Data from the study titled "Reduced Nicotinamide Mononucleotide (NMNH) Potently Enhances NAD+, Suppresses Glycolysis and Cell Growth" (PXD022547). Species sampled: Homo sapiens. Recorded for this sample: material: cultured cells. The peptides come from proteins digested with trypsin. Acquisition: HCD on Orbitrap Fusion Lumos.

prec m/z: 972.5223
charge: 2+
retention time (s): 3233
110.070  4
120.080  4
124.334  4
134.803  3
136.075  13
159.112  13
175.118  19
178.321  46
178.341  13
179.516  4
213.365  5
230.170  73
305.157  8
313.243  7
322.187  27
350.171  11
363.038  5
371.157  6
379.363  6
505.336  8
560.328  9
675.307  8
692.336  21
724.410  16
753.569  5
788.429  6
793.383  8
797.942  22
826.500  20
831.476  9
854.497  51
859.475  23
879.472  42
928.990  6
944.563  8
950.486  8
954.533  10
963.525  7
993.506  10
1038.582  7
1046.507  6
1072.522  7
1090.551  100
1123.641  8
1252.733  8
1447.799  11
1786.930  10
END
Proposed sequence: SVYFK[+229.1629]PSLTPSGEFR
Confidence: confident, 99%
Modifications: a TMT 6/10/11-plex tag on K5
Calculated monoisotopic mass: 1943.0356 Da
Cleavages seen: 10 of 14
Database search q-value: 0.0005
Taxon: Homo sapiens
Residues whose order the peaks leave open: S1-V2, P10-E13
Peak assignments:
ion	m/z
y1 +R	175.118
y2 +F	322.187
y6	692.336
y7 +T	793.383
y9 +SL	993.506
y10 +P	1090.551
y11 +K[+229.1629]	1447.799
y11^2	724.410
y12^2 +F	797.942
y13^2 +Y	879.472
b3 +SVY	350.171
b5 +FK[+229.1629]	854.497
b7 +PS	1038.582
y2-NH3	305.157
y6-NH3	675.307
a2	159.112
a5	826.500
precursor-H2O^2	963.525
PSGE internal	371.157
FK[+229.1629] internal	505.336
imm F	120.080
imm Y	136.075
intact tag	230.170